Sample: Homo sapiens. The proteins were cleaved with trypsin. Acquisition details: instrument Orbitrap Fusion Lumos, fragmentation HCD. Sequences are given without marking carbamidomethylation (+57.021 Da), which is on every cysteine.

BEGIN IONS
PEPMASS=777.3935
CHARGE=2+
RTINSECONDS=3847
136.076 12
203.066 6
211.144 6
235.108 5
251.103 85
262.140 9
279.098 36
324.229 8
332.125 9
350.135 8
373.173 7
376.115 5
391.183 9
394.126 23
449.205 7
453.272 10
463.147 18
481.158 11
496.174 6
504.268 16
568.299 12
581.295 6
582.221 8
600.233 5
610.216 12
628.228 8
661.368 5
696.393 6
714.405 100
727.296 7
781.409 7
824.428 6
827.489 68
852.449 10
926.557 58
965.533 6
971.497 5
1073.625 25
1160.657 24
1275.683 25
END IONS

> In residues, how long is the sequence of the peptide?
Its length is 13 residues.

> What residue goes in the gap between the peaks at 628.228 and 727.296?
gap=99.068; residue=valine (V); residue mass=99.068

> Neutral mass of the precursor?
Applying (m/z − 1.00728) × 2 yields 1552.772 Da.

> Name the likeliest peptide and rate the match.
DYDSFVLPLLEDK - 0.99

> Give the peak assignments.
262.140 [y(2)], 391.183 [y(3)], 504.268 [y(4)], 714.405 [y(6)], 827.489 [y(7)], 926.557 [y(8)], 1073.625 [y(9)], 1160.657 [y(10)], 1275.683 [y(11)], 279.098 [b(2)], 394.126 [b(3)], 481.158 [b(4)], 628.228 [b(5)], 727.296 [b(6)], 373.173 [y(3)-H2O], 696.393 [y(6)-H2O], 376.115 [b(3)-H2O], 463.147 [b(4)-H2O], 610.216 [b(5)-H2O], 251.103 [a(2)], 600.233 [a(5)], 203.066 [internal DS], 211.144 [internal LP], 235.108 [internal SF], 324.229 [internal LPL], 332.125 [internal DSF-H2O], 350.135 [internal DSF], 449.205 [internal DSFV], 453.272 [internal PLLE], 568.299 [internal PLLED], 136.076 [Y immonium]

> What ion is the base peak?
m/z 714.405, ion y(6), the last 6 residues (PLLEDK), charge 1+.

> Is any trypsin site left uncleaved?
No missed sites.

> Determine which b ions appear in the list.
b2, b3, b4, b5 and b6.